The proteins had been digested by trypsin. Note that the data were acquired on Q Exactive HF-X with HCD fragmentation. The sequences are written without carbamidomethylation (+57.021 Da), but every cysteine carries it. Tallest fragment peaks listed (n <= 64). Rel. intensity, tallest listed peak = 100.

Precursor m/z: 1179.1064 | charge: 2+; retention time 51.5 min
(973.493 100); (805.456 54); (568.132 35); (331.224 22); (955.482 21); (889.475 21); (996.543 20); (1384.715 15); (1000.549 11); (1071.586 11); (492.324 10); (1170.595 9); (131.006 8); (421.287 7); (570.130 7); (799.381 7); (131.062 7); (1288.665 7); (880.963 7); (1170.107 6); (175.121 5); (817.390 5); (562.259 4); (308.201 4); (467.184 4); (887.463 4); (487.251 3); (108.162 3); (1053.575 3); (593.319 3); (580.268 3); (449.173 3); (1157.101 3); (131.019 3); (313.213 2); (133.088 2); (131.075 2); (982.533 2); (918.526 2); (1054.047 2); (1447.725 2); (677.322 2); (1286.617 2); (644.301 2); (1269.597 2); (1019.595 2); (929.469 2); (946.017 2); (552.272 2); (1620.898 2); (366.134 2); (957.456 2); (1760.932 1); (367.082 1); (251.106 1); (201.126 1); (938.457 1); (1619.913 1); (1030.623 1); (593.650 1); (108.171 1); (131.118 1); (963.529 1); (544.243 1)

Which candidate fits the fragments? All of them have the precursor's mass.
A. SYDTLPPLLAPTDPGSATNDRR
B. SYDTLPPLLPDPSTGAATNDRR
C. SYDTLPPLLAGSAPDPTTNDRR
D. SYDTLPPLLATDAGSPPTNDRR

A fits best. The b and y ion matches total 17 for A, 13 for B, 15 for C and 15 for D.

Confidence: very strong
Identified fragments: {"175.12": "y(1)", "331.22": "y(2)", "973.49": "y(9)", "1286.62": "y(12)", "889.48": "y(17)(2+)", "946.02": "y(18)(2+)", "996.54": "y(19)(2+)", "1054.05": "y(20)(2+)", "251.11": "b(2)", "366.13": "b(3)", "467.18": "b(4)", "580.27": "b(5)", "677.32": "b(6)", "887.46": "b(8)", "1000.55": "b(9)", "1071.59": "b(10)", "1384.72": "b(13)", "313.21": "y(2)-H2O", "955.48": "y(9)-H2O", "1269.60": "y(12)-NH3", "880.96": "y(17)-NH3(2+)", "449.17": "b(4)-H2O", "562.26": "b(5)-H2O", "982.53": "b(9)-H2O", "1053.58": "b(10)-H2O", "552.27": "a(5)", "1170.11": "p-H2O(2+)", "1170.60": "p-NH3(2+)", "308.20": "int LPP", "421.29": "int LPPL", "492.32": "int PPLLA"}